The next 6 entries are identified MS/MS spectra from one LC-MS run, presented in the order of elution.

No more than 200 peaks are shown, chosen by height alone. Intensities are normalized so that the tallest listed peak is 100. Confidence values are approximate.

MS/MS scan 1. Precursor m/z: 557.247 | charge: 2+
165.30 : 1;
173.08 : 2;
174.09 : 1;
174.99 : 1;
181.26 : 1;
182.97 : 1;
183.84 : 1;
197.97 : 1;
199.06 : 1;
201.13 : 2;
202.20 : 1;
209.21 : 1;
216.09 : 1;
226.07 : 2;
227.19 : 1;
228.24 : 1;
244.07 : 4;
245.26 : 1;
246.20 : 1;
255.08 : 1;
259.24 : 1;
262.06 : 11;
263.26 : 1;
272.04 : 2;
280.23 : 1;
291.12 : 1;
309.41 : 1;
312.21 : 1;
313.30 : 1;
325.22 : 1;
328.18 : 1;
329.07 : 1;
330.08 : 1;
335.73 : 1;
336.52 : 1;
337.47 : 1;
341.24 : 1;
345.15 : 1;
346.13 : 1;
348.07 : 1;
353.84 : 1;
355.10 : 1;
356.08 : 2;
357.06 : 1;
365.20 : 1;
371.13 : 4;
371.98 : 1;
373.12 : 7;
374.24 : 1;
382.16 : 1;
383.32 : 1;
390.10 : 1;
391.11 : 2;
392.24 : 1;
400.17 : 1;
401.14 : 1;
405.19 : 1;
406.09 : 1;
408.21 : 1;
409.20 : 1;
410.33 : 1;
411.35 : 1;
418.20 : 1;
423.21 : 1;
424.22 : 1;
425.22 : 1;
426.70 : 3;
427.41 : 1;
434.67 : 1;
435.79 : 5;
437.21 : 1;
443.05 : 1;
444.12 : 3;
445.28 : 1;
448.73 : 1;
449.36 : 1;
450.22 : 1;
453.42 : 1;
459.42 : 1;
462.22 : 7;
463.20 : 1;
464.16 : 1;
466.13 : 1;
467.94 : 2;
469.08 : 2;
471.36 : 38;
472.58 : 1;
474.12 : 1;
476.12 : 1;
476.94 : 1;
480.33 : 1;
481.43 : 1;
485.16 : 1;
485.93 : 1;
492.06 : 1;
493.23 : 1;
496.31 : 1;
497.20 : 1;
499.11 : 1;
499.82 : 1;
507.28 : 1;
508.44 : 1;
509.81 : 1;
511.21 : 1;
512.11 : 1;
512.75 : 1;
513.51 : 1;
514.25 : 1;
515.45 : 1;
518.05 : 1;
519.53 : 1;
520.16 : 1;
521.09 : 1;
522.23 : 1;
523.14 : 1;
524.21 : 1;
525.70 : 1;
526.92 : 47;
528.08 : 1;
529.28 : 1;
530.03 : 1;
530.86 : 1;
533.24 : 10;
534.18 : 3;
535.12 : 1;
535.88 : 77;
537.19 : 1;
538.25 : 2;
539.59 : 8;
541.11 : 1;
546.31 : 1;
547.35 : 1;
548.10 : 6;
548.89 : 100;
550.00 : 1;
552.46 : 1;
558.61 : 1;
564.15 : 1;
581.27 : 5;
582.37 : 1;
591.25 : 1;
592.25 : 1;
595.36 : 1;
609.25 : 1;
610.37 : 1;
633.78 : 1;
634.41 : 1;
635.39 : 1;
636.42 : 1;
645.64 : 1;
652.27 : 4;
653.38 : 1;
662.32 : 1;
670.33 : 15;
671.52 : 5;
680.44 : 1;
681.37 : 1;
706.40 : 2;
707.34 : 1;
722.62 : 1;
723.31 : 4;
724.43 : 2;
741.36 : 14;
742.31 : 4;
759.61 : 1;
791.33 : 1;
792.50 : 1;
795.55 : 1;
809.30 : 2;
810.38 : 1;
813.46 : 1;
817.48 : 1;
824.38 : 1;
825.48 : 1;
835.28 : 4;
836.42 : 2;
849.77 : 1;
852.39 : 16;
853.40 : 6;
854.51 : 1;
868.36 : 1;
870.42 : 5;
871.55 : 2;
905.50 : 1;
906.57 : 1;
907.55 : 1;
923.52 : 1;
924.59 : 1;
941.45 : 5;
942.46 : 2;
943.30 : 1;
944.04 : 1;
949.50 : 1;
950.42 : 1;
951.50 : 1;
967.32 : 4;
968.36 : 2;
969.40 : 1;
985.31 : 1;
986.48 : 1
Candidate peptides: {"(carb)-EAEAHAAEDK": "high, 85%", "another sequence or form": "very low, 15%"}
Cleavages seen: 9 of 9
Fragment ions: y2 (262.06) | y3 (391.11) | y4 (462.22) | y5 (533.24) | y6 (670.33) | y7 (741.36) | y7(2+) (371.13) | y8 (870.42) | y8(2+) (435.79) | y9 (941.45) | y9(2+) (471.36) | b1 (173.08) | b2 (244.07) | b3 (373.12) | b5 (581.27) | b8 (852.39) | b9 (967.32) | b8-NH3 (835.28) | b3 isotope (374.24) | y3 isotope (392.24) | y4 isotope (463.20) | y5 isotope (534.18) | b5 isotope (582.37) | y6 isotope (671.52) | y7 isotope (742.31) | b8-NH3 isotope (836.42) | y8 isotope (871.55) | y9 isotope (942.46) | b9 isotope (968.36)

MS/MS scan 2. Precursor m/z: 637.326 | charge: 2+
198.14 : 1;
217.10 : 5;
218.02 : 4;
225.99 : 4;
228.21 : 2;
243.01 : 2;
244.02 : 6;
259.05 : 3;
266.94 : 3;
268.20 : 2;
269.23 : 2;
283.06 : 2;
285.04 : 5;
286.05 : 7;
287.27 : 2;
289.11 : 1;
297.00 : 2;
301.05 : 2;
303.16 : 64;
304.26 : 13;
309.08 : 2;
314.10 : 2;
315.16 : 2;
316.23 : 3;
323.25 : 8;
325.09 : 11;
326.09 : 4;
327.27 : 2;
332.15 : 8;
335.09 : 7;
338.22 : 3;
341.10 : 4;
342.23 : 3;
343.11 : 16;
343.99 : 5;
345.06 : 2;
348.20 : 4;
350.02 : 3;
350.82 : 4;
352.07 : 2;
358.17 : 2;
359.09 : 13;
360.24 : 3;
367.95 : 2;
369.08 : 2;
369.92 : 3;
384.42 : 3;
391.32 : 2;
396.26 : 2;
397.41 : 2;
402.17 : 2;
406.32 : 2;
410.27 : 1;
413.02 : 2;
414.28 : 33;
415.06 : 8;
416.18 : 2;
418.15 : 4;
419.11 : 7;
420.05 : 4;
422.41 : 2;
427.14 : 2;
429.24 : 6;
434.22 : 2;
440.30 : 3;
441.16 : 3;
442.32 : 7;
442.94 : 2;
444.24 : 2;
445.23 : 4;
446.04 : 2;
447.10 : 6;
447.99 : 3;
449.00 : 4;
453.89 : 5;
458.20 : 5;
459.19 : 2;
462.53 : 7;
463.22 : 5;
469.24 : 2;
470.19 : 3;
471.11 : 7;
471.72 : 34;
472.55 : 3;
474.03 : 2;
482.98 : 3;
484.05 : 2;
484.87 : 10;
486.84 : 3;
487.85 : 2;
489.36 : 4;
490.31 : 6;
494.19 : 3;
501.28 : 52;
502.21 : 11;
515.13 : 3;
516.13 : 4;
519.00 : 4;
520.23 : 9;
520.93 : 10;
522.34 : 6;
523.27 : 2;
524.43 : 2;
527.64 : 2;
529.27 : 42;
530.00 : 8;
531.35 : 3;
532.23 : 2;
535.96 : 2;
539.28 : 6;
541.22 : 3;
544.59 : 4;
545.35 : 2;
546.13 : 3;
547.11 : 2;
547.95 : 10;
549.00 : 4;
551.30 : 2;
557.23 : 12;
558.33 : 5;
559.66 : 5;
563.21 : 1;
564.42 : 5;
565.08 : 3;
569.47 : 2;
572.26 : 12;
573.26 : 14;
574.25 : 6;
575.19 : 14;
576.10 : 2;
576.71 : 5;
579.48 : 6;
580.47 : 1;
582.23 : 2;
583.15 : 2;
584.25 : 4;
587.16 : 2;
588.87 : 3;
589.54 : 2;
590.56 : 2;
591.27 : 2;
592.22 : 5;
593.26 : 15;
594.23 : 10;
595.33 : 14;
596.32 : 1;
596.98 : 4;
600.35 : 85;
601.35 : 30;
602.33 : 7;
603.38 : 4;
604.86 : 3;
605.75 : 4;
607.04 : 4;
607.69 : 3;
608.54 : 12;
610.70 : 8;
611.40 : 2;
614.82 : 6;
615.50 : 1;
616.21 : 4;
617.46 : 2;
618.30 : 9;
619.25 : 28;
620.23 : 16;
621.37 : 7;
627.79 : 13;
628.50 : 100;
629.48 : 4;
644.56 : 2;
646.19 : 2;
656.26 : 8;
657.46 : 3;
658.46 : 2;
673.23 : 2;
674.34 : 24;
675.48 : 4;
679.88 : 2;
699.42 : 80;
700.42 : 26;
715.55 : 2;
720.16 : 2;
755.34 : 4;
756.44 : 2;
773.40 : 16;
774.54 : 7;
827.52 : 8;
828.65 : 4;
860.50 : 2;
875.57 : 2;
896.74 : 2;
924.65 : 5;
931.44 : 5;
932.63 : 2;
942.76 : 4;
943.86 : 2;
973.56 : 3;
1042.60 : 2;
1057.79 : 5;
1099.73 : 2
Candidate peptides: {"SEDN(deam)KVVSAPAR": "very high, 99%"}
Cleavages seen: 8 of 11
Fragment ions: y3 (343.11) | y4 (414.28) | y5 (501.28) | y6 (600.35) | y7 (699.42) | y8 (827.52) | y9(2+) (471.72) | y10(2+) (529.27) | b2 (217.10) | b3 (332.15) | b4 (447.10) | b5 (575.19) | b6 (674.34) | b7 (773.40) | b8 (860.50) | b9 (931.44) | y4-H2O (396.26) | b5-H2O (557.23) | b6-H2O (656.26) | b7-H2O (755.34) | a4 (419.11) | precursor-H2O(2+) (628.50) | y5 isotope (502.21) | b5 isotope (576.10) | y6 isotope (601.35) | b6 isotope (675.48) | y7 isotope (700.42) | b7 isotope (774.54) | y8 isotope (828.65) | b9 isotope (932.63)

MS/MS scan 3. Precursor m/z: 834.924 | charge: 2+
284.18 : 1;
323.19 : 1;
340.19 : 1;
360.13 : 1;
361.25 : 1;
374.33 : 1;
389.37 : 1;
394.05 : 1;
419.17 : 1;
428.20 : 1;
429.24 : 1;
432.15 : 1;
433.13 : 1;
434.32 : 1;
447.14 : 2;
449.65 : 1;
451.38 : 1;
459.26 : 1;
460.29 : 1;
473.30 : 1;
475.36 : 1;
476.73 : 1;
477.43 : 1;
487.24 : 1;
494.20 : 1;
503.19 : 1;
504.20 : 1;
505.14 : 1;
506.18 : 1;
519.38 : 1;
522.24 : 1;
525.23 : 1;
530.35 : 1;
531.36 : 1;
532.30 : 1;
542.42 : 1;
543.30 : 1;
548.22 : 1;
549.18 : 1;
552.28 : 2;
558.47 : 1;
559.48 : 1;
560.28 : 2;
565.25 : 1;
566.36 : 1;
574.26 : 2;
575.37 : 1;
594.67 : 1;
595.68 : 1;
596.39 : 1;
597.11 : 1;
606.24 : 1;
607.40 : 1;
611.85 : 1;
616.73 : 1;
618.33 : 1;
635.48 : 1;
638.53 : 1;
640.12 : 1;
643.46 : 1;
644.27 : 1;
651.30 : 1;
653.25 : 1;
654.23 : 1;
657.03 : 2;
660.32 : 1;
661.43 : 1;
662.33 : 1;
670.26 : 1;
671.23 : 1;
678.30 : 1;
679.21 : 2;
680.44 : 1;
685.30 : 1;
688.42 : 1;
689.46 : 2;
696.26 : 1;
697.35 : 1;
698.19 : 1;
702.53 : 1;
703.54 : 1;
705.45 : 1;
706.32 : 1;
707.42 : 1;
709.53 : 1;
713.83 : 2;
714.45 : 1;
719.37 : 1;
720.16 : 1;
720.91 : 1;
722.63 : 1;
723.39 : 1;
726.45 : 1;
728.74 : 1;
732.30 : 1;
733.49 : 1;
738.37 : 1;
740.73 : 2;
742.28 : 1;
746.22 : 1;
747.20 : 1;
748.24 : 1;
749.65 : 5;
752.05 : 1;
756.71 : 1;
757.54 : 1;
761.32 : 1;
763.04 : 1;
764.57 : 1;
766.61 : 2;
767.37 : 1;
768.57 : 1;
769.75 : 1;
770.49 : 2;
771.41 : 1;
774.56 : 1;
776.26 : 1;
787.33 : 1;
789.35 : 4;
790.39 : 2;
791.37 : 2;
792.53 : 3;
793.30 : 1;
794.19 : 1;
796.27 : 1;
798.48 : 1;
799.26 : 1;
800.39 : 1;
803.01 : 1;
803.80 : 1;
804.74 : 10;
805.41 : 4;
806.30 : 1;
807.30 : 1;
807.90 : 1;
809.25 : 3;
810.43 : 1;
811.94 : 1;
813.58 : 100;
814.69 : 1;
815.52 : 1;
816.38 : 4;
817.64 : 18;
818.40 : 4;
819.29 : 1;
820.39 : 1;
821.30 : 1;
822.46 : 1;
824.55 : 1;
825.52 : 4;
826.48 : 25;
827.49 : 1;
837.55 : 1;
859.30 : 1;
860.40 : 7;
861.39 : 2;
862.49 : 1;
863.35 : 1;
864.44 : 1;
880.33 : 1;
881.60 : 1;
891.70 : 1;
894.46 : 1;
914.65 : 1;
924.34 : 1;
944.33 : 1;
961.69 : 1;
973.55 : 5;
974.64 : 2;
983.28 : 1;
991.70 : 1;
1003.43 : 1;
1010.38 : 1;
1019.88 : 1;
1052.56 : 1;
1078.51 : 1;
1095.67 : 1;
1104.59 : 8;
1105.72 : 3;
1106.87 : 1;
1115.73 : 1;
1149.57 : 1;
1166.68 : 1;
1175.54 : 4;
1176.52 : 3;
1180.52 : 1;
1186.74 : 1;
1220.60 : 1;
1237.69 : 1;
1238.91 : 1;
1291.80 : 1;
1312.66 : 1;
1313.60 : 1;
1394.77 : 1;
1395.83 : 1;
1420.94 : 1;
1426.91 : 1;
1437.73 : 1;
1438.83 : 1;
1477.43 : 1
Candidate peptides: {"(carb)-KANHAMIASQAAAEGR": "high, 90%"}
Cleavages seen: 6 of 15
Fragment ions: y6 (574.26) | y8 (789.35) | y9 (860.40) | y10 (973.55) | y11 (1104.59) | y12 (1175.54) | b7 (809.25) | b7-NH3 (792.53) | y6 isotope (575.37) | y8 isotope (790.39) | b7 isotope (810.43) | y9 isotope (861.39) | y10 isotope (974.64) | y11 isotope (1105.72) | y12 isotope (1176.52)

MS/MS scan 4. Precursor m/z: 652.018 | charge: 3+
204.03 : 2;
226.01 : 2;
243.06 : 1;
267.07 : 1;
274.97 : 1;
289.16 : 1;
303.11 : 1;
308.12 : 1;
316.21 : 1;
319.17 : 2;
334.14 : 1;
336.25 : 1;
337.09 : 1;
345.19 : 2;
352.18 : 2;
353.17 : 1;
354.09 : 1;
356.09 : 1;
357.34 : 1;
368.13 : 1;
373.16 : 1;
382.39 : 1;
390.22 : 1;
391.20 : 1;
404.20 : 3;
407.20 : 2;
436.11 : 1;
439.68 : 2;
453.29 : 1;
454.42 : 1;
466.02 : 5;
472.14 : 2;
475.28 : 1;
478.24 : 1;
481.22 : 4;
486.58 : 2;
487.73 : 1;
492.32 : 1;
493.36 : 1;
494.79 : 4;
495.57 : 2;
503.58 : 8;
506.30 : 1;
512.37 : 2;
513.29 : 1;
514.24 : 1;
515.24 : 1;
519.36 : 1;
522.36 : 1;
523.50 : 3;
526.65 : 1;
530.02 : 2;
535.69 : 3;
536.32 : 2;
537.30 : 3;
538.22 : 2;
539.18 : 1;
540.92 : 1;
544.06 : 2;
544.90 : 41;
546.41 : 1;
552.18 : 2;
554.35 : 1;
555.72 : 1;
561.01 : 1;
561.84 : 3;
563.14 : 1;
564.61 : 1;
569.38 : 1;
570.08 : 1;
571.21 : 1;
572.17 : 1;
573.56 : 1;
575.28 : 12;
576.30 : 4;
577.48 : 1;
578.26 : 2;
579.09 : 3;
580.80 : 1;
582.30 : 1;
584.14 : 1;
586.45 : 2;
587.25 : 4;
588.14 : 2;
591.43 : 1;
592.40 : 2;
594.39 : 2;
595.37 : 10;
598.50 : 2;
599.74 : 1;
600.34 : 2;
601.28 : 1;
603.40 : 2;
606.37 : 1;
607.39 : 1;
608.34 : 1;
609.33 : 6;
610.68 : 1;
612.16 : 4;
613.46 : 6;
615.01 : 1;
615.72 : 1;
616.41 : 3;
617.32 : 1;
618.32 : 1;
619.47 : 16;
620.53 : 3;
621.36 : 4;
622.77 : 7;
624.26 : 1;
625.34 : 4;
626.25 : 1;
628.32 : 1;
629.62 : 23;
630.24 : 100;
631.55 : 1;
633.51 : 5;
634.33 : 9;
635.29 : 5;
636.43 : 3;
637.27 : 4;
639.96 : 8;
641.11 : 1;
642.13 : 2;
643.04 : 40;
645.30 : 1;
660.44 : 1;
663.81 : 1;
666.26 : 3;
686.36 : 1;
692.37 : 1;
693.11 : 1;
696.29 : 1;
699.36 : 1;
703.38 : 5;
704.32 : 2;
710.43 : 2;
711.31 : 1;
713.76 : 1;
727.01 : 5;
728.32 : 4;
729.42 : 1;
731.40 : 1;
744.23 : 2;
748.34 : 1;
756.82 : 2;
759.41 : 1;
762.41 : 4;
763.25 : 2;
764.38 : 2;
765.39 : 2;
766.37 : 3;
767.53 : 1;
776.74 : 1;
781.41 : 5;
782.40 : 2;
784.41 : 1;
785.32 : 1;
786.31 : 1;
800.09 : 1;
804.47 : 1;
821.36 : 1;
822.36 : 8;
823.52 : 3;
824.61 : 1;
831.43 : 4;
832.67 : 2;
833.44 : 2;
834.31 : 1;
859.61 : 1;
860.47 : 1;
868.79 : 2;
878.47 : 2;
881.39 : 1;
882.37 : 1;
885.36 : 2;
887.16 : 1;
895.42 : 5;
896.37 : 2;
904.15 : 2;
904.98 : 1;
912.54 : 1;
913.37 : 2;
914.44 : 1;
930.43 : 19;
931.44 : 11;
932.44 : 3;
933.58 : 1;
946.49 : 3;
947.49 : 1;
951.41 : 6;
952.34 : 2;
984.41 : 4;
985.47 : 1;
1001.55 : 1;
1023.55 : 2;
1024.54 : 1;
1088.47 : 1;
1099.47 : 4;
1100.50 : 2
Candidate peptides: {"QARPTVQNKPAWTGEAAK at M+1": "high, 90%"}
Cleavages seen: 4 of 17
Fragment ions: y7 (762.41) | y9 (930.43) | b7 (781.41) | b8 (895.42) | b9 (1023.55) | b9-H2O(2+) (503.58) | y7 isotope (763.25) | b7 isotope (782.40) | b8 isotope (896.37) | y9 isotope (931.44) | b9 isotope (1024.54)

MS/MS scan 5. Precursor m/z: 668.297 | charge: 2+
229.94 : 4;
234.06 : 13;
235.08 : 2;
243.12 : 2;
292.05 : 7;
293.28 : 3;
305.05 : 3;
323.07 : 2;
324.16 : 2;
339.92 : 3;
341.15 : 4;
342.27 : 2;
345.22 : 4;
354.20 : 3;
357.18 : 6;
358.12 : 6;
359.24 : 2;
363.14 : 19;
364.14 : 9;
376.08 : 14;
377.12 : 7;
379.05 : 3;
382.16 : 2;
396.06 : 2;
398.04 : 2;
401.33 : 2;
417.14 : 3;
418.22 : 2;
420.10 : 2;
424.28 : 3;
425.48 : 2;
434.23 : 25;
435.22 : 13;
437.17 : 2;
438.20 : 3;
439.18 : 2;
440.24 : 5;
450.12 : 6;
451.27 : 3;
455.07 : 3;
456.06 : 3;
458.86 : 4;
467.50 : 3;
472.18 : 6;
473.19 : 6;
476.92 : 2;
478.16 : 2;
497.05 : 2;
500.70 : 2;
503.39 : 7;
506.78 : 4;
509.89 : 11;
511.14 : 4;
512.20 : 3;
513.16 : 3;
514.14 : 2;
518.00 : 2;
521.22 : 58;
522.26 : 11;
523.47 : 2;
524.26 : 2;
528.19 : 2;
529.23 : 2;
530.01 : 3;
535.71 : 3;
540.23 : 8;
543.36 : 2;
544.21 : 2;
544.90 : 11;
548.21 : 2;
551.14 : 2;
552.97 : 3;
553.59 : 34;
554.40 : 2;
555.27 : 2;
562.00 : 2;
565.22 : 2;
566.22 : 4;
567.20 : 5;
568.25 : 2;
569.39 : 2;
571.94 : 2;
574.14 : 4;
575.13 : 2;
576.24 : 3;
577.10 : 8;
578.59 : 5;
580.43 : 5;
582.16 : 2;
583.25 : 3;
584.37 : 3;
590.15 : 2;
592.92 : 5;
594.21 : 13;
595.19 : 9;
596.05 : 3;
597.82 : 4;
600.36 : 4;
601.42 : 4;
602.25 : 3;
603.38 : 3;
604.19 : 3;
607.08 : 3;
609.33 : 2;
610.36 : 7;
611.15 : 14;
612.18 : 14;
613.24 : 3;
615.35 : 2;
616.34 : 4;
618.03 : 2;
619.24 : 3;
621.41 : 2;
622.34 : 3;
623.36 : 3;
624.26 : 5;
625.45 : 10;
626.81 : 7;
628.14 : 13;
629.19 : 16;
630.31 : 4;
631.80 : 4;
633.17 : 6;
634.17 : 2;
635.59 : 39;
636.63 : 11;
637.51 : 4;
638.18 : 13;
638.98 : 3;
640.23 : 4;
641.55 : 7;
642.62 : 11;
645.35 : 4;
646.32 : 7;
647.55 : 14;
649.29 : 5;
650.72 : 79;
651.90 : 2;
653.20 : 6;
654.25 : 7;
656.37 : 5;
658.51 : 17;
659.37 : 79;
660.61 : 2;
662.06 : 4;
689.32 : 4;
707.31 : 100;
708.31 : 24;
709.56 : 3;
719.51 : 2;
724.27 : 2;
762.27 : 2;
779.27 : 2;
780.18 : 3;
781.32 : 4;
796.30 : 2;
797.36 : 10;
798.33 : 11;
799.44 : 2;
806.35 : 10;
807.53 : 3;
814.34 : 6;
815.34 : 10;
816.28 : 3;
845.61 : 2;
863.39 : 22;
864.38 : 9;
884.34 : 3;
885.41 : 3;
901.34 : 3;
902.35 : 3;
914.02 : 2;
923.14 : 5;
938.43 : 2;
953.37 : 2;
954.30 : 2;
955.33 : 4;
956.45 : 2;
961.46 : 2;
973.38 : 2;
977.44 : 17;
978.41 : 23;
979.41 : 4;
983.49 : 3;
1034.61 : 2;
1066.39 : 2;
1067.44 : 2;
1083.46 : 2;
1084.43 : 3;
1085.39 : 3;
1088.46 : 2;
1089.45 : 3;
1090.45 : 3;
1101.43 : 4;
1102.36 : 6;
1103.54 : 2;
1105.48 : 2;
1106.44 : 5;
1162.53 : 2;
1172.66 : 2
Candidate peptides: {"DNQN(deam)GVWSAESK": "very high, 98%"}
Cleavages seen: 9 of 11
Fragment ions: y2 (234.06) | y3 (363.14) | y4 (434.23) | y5 (521.22) | y6 (707.31) | y7 (806.35) | y8 (863.39) | y9 (978.41) | y10 (1106.44) | y10(2+) (553.59) | b4 (473.19) | b6 (629.19) | b7 (815.34) | b8 (902.35) | b10 (1102.36) | y4-NH3 (417.14) | y6-H2O (689.32) | y10-H2O (1088.46) | y10-H2O(2+) (544.90) | b3-NH3 (341.15) | b4-H2O (455.07) | b5-NH3 (513.16) | b7-H2O (797.36) | b7-NH3 (798.33) | b8-H2O (884.34) | b9-H2O (955.33) | b10-H2O (1084.43) | b6-H2O or y11(2+) (611.15) | precursor-H2O(2+) (659.37) | y5 isotope (522.26) | b6 isotope (630.31) | y6 isotope (708.31) | b7-NH3 isotope (799.44) | y7 isotope (807.53) | b7 isotope (816.28) | y8 isotope (864.38) | b9-H2O isotope (956.45) | y9 isotope (979.41) | b10 isotope (1103.54)

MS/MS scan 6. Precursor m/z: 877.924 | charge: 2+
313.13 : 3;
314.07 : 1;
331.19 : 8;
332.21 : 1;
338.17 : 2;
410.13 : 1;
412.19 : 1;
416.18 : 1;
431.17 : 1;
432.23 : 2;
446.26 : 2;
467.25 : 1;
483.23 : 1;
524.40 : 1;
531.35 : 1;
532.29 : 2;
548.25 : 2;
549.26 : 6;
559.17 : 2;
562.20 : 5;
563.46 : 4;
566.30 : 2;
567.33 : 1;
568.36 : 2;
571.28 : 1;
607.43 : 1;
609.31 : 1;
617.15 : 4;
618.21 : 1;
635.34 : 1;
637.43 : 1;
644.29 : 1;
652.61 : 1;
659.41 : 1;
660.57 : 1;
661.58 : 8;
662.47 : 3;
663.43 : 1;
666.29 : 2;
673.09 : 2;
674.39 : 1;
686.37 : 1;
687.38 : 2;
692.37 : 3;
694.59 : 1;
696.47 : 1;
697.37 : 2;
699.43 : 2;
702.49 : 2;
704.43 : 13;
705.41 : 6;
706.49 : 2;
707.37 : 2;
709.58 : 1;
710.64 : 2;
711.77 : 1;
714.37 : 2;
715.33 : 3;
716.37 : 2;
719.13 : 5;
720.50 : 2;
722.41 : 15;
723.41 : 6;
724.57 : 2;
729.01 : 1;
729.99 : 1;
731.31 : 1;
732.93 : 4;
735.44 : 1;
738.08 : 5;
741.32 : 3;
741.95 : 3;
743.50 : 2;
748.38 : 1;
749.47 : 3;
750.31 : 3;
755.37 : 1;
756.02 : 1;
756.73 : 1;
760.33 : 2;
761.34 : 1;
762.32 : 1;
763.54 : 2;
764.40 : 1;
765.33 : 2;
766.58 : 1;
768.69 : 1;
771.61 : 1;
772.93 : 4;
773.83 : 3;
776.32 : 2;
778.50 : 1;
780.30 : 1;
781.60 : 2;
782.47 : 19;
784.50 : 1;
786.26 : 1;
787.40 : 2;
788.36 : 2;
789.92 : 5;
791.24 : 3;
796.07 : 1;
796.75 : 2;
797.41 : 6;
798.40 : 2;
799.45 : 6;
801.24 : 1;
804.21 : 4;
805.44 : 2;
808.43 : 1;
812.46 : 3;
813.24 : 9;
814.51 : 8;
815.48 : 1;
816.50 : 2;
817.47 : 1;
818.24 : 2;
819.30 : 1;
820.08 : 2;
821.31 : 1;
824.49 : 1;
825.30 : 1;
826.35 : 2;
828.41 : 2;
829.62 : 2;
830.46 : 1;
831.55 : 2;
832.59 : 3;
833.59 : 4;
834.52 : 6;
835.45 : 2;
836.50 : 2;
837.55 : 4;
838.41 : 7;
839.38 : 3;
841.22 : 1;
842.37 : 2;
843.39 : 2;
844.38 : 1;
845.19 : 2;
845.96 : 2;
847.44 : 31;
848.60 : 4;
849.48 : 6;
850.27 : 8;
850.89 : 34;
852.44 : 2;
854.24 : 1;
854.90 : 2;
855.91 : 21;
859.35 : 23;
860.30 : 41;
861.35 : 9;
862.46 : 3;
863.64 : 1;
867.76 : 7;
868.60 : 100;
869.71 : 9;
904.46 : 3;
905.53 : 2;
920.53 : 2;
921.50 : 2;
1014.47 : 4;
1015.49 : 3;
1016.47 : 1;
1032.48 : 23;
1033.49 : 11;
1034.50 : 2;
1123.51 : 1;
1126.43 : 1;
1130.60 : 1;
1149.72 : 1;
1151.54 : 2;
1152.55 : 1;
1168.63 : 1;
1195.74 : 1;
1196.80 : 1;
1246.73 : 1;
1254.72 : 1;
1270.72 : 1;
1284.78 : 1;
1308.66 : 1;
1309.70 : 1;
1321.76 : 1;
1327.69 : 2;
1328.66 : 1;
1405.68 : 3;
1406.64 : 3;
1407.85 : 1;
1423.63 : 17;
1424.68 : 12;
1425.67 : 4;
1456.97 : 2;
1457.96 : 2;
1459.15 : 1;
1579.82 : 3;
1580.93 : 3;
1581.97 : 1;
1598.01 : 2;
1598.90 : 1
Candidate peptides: {"SGQHGTFTTDYLDRR at M+1": "very high, 99%"}
Cleavages seen: 6 of 14
Fragment ions: y2 (331.19) | y5 (722.41) | y6 (837.55) | b7 (715.33) | b8 (816.50) | b10 (1032.48) | b13 (1423.63) | b14 (1579.82) | y2-H2O (313.13) | y5-H2O (704.43) | y11-NH3 (1327.69) | b7-H2O (697.37) | b8-NH3 (799.45) | b10-H2O (1014.47) | b13-H2O (1405.68) | precursor-H2O(2+) (868.60) | b7 isotope (716.37) | y5 isotope (723.41) | b8 isotope (817.47) | b10 isotope (1033.49) | y11-NH3 isotope (1328.66) | b13 isotope (1424.68) | b14 isotope (1580.93)

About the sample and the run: The sample under study is from Acidithiobacillus caldus. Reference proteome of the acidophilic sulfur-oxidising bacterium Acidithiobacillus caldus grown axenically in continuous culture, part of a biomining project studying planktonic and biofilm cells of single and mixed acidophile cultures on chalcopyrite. Sample conditions: strain: DSM 8584; genome: GCF_000175575.2; setting: axenic continuous culture, 38 °C; medium: Mackintosh basal salt medium with 5 mM potassium tetrathionate, pH 2.0. Digestion enzyme: trypsin. Which instrument and fragmentation? LTQ Orbitrap Elite and CID. Fragment m/z values are accurate only to about 0.5.